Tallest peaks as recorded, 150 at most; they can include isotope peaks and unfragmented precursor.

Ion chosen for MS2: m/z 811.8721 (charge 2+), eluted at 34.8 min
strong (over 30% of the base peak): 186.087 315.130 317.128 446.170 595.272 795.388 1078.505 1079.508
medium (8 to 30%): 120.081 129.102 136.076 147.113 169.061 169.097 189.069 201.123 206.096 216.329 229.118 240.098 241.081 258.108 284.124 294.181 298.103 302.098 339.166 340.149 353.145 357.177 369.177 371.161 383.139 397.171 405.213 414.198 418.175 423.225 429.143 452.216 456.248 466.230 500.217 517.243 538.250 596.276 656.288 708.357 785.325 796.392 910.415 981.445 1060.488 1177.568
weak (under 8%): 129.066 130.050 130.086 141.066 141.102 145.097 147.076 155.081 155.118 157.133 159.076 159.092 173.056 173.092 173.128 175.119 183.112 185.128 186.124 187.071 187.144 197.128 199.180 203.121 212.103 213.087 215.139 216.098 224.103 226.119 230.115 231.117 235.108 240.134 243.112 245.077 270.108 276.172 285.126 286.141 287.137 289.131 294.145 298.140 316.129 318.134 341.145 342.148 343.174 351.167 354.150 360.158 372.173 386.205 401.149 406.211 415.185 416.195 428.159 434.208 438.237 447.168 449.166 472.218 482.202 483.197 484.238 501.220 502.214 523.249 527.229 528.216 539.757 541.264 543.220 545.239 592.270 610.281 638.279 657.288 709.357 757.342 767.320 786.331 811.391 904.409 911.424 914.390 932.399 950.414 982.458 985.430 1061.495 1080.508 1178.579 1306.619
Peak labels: 147.11 (y1); 294.18 (y2); 423.23 (y3); 538.25 (y4); 595.27 (y5); 708.36 (y6); 795.39 (y7); 910.42 (y8); 981.45 (y9); 1078.51 (y10); 539.76 (y10^2+); 1177.57 (y11); 1306.62 (y12); 189.07 (b2); 317.13 (b3); 446.17 (b4); 545.24 (b5); 129.10 (y1-H2O); 130.09 (y1-NH3); 276.17 (y2-H2O); 405.21 (y3-H2O); 1060.49 (y10-H2O); 428.16 (b4-H2O); 429.14 (b4-NH3); 527.23 (b5-H2O); 528.22 (b5-NH3); 289.13 (a3); 418.18 (a4); 517.24 (a5); 284.12 (internal PAD); 286.14 (internal IGD); 302.10 (internal GDE); 315.13 (internal GQE); 339.17 (internal QEV-H2O); 357.18 (internal QEV); 414.20 (internal GQEV); 415.19 (internal IGDE); 449.17 (internal GDEF); 484.24 (internal PADSI); 541.26 (internal PADSIG); 120.08 (imm. F); 285.13 (internal PAD 13C); 318.13 (b3 13C); 596.28 (y5 13C); 709.36 (y6 13C); 796.39 (y7 13C); 911.42 (y8 13C); 1061.50 (y10-H2O 13C); 1079.51 (y10 13C); 1080.51 (y10 13C2); 1178.58 (y11 13C)
Best candidate: MGQEVPADSIGDEFK, 99%
Modified residues: none
Calculated monoisotopic mass: 1621.7294 Da
Precursor mass error: +0.2 ppm
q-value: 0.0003
Observed mass: 1621.730 Da
Residues the ladder does not order: M1-G2

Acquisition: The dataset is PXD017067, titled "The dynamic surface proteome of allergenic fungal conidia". Digestion: trypsin. MS/MS acquired on Q Exactive.